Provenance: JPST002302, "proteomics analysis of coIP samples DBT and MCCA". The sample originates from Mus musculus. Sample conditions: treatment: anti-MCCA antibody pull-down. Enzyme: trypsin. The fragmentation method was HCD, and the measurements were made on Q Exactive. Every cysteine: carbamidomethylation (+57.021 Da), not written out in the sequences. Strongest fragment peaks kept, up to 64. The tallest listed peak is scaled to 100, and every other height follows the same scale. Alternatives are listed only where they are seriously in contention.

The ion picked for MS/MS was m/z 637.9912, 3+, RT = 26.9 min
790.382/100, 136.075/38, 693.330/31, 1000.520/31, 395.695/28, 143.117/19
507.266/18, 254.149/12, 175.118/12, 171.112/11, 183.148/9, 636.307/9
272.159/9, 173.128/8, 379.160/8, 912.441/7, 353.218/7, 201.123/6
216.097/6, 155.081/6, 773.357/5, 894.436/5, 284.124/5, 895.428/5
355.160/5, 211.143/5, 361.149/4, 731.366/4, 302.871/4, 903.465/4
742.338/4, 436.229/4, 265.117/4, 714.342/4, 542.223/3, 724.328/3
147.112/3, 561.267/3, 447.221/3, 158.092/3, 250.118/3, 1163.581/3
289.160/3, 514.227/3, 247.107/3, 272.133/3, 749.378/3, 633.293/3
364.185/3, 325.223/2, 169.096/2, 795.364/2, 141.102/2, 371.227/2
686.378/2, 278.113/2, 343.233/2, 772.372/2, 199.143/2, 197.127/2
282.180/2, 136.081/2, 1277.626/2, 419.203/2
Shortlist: {"AVTVYTNYPLPGEAFNR": "near certain, 99%"}
Molecular formula: C88H130N22O26; Explained intensity: 89%; Backbone bonds with an ion: 14 of 16; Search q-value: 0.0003; Taxon: Mus musculus; Precursor neutral mass: 1910.952 Da
Labelled peaks: Y immonium 136.075 | a2 143.117 | internal PG 155.081 | y1-NH3 158.092 | b2 171.112 | internal VT-CO 173.128 | y1 175.118 | internal PL-CO 183.148 | internal VT 201.123 | internal PL 211.143 | internal TN 216.097 | internal YT-H2O 247.107 | internal NY-CO 250.118 | b3-H2O 254.149 | internal YT 265.117 | y2-NH3 272.133 | b3 272.159 | internal NY 278.113 | internal PGE 284.124 | y2 289.160 | a4 343.233 | b4-H2O 353.218 | internal PGEA 355.160 | internal YTN-H2O 361.149 | internal TVY 364.185 | b4 371.227 | internal YTN 379.160 | y7(2+) 395.695 | y3-NH3 419.203 | y3 436.229 | y4 507.266 | internal YTNY 542.223 | y5 636.307 | y6 693.330 | b7-H2O 731.366 | b7 749.378 | y7-H2O 772.372 | y7-NH3 773.357 | y7 790.382 | b8-H2O 894.436 | y8 903.465 | b8 912.441 | y9 1000.520 | y10 1163.581 | y11 1277.626